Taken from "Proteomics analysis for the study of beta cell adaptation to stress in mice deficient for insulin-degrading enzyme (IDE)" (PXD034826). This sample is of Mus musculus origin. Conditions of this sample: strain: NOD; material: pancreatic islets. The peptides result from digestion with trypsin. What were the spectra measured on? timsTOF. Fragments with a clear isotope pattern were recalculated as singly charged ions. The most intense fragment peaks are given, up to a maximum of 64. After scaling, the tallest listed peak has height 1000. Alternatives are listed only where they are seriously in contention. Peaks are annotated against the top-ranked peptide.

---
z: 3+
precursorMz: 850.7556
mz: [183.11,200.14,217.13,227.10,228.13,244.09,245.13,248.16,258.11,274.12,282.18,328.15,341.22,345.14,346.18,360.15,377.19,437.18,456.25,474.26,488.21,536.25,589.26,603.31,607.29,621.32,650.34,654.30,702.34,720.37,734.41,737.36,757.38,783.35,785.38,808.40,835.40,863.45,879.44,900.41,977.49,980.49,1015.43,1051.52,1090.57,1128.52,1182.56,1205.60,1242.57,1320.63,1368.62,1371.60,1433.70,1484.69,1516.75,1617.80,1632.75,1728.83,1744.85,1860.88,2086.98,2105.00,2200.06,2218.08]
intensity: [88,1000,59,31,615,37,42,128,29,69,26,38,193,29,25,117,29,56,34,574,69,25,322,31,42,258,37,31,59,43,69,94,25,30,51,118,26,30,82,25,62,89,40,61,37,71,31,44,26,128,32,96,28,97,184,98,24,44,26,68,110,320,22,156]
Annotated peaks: none made
Interpretation: unknown
Observed mass: 2549.245 Da